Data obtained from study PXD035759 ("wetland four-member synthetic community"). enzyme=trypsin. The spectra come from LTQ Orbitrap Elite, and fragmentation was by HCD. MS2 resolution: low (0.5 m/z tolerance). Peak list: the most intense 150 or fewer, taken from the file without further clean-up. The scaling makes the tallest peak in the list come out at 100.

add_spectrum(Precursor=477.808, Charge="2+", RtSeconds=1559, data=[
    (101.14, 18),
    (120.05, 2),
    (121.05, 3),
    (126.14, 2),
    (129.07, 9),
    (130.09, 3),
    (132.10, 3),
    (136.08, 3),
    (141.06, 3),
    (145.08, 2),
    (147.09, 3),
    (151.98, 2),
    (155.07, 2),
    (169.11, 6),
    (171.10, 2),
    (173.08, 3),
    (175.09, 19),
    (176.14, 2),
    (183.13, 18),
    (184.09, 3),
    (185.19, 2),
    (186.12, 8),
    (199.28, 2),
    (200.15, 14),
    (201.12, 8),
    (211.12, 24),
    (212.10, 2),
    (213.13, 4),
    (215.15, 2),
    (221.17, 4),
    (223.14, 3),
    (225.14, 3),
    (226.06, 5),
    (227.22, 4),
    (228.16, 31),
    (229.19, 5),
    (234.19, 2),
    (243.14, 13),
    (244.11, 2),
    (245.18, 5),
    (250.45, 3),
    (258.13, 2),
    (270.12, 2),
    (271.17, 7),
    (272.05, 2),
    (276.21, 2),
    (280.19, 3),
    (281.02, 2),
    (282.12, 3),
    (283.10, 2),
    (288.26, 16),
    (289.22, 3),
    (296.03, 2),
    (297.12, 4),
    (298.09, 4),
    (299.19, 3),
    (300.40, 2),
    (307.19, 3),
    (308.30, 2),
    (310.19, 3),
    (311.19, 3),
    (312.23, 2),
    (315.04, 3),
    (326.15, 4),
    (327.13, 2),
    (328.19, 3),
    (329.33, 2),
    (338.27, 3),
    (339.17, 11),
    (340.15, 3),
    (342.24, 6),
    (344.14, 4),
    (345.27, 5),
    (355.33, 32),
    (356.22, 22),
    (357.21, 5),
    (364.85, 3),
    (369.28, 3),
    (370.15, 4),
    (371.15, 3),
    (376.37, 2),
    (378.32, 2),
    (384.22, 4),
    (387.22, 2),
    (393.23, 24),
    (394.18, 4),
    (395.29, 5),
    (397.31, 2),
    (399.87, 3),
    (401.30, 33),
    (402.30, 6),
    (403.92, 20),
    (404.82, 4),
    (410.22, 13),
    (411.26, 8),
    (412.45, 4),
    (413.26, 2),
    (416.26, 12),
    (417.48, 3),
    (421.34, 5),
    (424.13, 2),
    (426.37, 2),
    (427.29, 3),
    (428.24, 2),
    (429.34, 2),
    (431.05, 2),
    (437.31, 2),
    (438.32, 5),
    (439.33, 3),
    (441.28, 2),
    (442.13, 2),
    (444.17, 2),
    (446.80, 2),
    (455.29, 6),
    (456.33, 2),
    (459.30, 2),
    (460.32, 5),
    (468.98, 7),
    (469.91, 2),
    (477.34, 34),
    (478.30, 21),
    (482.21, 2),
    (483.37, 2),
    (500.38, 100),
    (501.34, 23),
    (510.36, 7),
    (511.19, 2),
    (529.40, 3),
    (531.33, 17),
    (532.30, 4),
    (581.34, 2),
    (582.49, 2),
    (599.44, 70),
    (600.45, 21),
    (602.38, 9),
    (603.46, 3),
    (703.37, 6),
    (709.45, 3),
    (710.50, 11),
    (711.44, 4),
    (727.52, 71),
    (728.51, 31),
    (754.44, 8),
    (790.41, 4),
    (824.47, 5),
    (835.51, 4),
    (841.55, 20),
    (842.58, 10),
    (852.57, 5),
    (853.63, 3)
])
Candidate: LNQVVILR (0.99)
Modified residues: none
Share of listed intensity explained: 48%
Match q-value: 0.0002
Protein: Cell shape-determining protein MreC (Ccel_2562, B8I6P8)
Protein positions: 264-271
Precursor neutral mass: 953.601 Da
Stretches of unproven order: none
Identified fragments: {"175.09": "y1", "288.26": "y2", "401.30": "y3", "500.38": "y4", "599.44": "y5", "727.52": "y6", "841.55": "y7", "228.16": "b2", "356.22": "b3", "455.29": "b4", "710.50": "y6-NH3", "211.12": "b2-NH3", "338.27": "b3-H2O", "339.17": "b3-NH3", "437.31": "b4-H2O", "200.15": "a2", "328.19": "a3", "357.21": "b3 M+1", "402.30": "y3 M+1", "456.33": "b4 M+1", "501.34": "y4 M+1", "600.45": "y5 M+1", "711.44": "y6-NH3 M+1", "728.51": "y6 M+1", "842.58": "y7 M+1"}